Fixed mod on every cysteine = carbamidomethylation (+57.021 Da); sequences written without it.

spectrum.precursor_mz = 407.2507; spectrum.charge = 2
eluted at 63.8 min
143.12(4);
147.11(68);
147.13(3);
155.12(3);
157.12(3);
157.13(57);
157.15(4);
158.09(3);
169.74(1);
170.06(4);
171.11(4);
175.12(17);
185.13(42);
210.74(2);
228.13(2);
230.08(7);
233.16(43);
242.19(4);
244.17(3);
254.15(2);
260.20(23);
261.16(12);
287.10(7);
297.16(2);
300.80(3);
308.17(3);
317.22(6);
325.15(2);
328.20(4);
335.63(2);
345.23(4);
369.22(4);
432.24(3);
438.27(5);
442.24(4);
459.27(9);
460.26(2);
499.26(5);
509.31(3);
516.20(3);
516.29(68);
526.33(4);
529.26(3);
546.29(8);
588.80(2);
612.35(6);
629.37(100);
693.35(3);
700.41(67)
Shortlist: {"IALGNGLR": "very high"}
Modified residues: none | Elemental formula: C35H64N12O10 | Calculated monoisotopic mass: 812.4868 Da | Intensity explained: 61% | Backbone bonds with an ion: 6 of 7 | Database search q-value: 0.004 | Stretches of unproven order: G6-L7
Annotated peaks: y1 (175.12), y3 (345.23), y4 (459.27), y5 (516.29), y6 (629.37), y7 (700.41), b2 (185.13), y1-NH3 (158.09), y3-NH3 (328.20), y4-NH3 (442.24), y5-NH3 (499.26), y6-NH3 (612.35), a2 (157.13), int LG-CO (143.12), int LG (171.11)
Likely also present: KVINAFNDGLK (3+), giving y1 (147.11), y2 (260.20), y3 (317.22), y4 (432.24), b5 (526.33), y5 (546.29)

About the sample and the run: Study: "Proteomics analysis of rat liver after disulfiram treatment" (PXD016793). The biological material was derived from Rattus norvegicus. Sample conditions: strain: Sprague-Dawley; material: liver; treatment: none (standard diet alone); dose: 0 mg/kg body weight; medium: standard diet; time: 12 weeks. The sample was digested using trypsin. Spectra from Q Exactive, fragmentation method HCD.